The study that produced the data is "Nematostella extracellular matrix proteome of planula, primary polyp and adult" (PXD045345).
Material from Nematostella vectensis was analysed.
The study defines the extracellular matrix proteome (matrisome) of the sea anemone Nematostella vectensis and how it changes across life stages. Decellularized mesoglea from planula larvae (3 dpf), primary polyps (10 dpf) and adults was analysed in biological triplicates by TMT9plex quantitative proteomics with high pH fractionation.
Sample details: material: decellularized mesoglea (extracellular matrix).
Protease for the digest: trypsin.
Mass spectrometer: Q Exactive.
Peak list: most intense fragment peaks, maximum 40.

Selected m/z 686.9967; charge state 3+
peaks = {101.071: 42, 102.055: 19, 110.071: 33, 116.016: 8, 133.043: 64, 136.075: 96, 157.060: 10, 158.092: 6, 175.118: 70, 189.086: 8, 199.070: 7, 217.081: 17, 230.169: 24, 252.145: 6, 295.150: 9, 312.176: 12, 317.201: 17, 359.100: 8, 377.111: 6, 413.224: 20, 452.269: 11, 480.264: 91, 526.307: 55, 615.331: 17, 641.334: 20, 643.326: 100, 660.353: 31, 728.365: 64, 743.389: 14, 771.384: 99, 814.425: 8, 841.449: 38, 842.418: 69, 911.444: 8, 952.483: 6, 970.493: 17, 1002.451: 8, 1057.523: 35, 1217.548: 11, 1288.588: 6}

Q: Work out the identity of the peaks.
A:
m/z 175.118: y1 +R
m/z 312.176: y2 +H
m/z 413.224: y3 +T
m/z 526.307: y4 +L
m/z 641.334: y5 +D
m/z 728.365: y6 +S
m/z 841.449: y7 +L
m/z 970.493: y8 +E
m/z 1057.523: y9 +S
m/z 1217.548: y10 +C[Carbamidomethyl]
m/z 1288.588: y11 +A
m/z 317.201: b1 +[TMT6plex]-S
m/z 480.264: b2 +Y
m/z 643.326: b3 +Y
m/z 771.384: b4 +Q
m/z 842.418: b5 +A
m/z 1002.451: b6 +C[Carbamidomethyl]
m/z 158.092: y1-17
m/z 295.150: y2-17
m/z 952.483: y8-18
m/z 452.269: a2
m/z 615.331: a3
m/z 743.389: a4
m/z 814.425: a5
m/z 189.086: int. SE-28
m/z 199.070: int. SE-18
m/z 217.081: int. SE
m/z 359.100: int. C[Carbamidomethyl]SE-18
m/z 377.111: int. C[Carbamidomethyl]SE
m/z 101.071: Imm-Q
m/z 102.055: Imm-E
m/z 110.071: Imm-H
m/z 133.043: Imm-C(cam)
m/z 136.075: Imm-Y
m/z 230.169: cleaved tag

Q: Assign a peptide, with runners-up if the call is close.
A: [TMT6plex]-SYYQAC[Carbamidomethyl]SELSDLTHR (0.99)

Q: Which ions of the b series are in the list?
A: b1, b2, b3, b4, b5 and b6.